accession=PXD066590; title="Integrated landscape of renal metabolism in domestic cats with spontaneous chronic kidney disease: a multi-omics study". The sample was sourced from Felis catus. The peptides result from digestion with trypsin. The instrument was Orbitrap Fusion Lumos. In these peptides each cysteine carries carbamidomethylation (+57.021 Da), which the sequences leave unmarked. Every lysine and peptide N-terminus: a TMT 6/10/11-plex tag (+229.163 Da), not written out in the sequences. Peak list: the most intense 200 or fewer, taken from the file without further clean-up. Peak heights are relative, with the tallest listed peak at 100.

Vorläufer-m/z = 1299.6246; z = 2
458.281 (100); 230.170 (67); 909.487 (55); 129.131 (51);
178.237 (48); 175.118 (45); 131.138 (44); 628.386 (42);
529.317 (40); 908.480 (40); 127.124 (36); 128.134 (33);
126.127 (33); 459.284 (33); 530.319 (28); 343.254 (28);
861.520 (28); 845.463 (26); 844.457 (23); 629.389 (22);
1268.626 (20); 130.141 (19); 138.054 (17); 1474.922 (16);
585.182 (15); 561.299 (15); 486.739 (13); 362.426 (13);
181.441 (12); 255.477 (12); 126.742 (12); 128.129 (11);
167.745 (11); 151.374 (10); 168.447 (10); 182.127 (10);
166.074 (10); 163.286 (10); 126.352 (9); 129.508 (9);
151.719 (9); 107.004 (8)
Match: LDAVTDEENDMLDLAYGLTDR 90%
Modified residues: only the fixed ones; Formula: C107[13C]4H177N26[15N]O42S; Error: -0.9 ppm; Intensity explained: 65%; Cleavages seen: 8 of 20; Taxon: Felis catus; Measured neutral mass: 2597.235 Da; Residues whose order the peaks leave open: T5-D6, E7-D13, L14-Y16, G17-D20
Fragment annotation: 175.118 = y1 +R | 561.299 = y5 | 908.480 = y8 +LAY | 343.254 = b1 +L | 458.281 = b2 +D | 529.317 = b3 +A | 628.386 = b4 +V | 844.457 = b6 +TD | 230.170 = cleaved tag | 126.127 = reporter ion | 127.124 = reporter ion | 128.129 = reporter ion | 128.134 = reporter ion | 129.131 = reporter ion | 130.141 = reporter ion | 131.138 = reporter ion | 459.284 = b2 M+1 | 530.319 = b3 M+1 | 629.389 = b4 M+1